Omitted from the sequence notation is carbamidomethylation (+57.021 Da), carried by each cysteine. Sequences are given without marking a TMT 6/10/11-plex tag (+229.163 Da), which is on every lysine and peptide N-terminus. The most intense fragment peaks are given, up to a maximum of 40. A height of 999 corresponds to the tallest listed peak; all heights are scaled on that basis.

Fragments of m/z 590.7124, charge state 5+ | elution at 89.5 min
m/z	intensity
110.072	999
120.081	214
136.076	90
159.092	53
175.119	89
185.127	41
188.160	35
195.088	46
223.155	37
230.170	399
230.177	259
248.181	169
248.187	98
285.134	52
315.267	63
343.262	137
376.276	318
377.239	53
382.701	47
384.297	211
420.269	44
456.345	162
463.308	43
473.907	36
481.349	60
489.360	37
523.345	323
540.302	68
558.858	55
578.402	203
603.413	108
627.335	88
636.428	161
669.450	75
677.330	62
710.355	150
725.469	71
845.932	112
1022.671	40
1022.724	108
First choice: FYSHMVRPGDLTGHSDFHLFK (confidence 0.99)
Calculated monoisotopic mass: 2948.5161 Da | Explained intensity: 59% | Bonds covered: 10 of 20 | Organism: Homo sapiens | Observed mass: 2948.526 Da | Stretches of unproven order: M5-D10, L11-G13, H14-D16, F17-H18
Fragment matches: 110.072 [imm(H)]; 120.081 [imm(F)]; 136.076 [imm(Y)]; 195.088 [internal GH]; 230.170 [tag ion]; 285.134 [internal FH]; 376.276 [y1]; 377.239 [b1]; 382.701 [b4²⁺]; 473.907 [b10³⁺]; 523.345 [y2]; 540.302 [b2]; 627.335 [b3]; 636.428 [y3]; 677.330 [b16³⁺]; 710.355 [b10²⁺]; 845.932 [b13²⁺]

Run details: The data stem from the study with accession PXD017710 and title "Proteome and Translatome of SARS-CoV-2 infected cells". The sample analysed here came from Homo sapiens. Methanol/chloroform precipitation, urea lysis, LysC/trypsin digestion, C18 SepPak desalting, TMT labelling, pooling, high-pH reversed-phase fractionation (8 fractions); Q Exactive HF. Proteins were subjected to digestion with trypsin. Mass spectrometer Q Exactive HF, fragmentation HCD.